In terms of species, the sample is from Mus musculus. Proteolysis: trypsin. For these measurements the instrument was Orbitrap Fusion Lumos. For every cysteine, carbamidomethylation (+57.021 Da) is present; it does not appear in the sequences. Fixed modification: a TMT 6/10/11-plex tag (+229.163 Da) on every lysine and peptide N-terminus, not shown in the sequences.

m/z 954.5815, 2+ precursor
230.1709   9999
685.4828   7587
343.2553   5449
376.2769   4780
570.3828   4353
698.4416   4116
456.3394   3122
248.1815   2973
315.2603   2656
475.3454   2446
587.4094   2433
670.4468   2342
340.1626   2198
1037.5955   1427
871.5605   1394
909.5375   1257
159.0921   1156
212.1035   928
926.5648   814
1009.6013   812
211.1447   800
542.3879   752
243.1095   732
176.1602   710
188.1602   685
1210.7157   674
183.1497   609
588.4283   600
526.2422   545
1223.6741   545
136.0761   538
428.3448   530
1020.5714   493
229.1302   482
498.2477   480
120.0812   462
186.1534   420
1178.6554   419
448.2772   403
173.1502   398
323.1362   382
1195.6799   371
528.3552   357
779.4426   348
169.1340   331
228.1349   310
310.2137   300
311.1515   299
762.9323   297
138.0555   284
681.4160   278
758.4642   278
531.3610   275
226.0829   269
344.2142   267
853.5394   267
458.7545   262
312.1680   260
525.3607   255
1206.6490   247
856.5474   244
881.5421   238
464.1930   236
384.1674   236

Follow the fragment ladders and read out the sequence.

In neutral form, the 2+ precursor at m/z 954.5815 has a mass of 1907.148 Da.

Series: y; read from: C-terminus; start: water plus a proton (19.018):
y1 376.2769: +357.2591 = K(+229.16)
y2 475.3454: +99.0685 = V
y3 588.4283: +113.0829 = L/I
y4 685.4828: +97.0545 = P
y5 871.5605: +186.0777 = W
y(n) 1210.7157: +339.1552 = a stretch that the mass alone does not identify
From the last y ion up to MH+: 697.44 = a stretch that the mass alone does not identify

b-ion series, N-terminus onward, starting at 1.007 (a proton):
b1 343.2553: +342.2480 = L/I with the terminal +229.16
b2 456.3394: +113.0841 = L/I
b3 570.3828: +114.0434 = N
b4 698.4416: +128.0588 = Q
b6 909.5375: +211.0959 = possibly N + P (order not shown)
b7 1037.5955: +128.0580 = Q
b8 1223.6741: +186.0786 = W

Sequence with mass gaps: LLNQ<211.0959>QWPLVK. Leu and Ile weigh the same, so both are written L.

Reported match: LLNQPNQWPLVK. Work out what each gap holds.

PN accounts for the 211.0959 gap (calc. 211.096).
Total: 1907.140 Da calculated, 1907.148 Da from the precursor.

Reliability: 0.99
Fragment matches: 159.0921 (imm W); 183.1497 (internal PL-CO); 211.1447 (internal PL); 212.1035 (internal PN); 228.1349 (internal LN); 230.1709 (intact tag); 243.1095 (internal NQ); 310.2137 (internal PLV); 315.2603 (a1); 340.1626 (internal NQP); 343.2553 (b1); 376.2769 (y1); 428.3448 (a2); 456.3394 (b2); 475.3454 (y2); 526.2422 (internal PNQW); 542.3879 (a3); 570.3828 (b3); 588.4283 (y3); 670.4468 (a4); 681.4160 (b4-NH3); 685.4828 (y4); 698.4416 (b4); 871.5605 (y5); 881.5421 (a6); 909.5375 (b6); 1009.6013 (a7); 1020.5714 (b7-NH3); 1037.5955 (b7); 1195.6799 (a8); 1206.6490 (b8-NH3); 1210.7157 (y8); 1223.6741 (b8)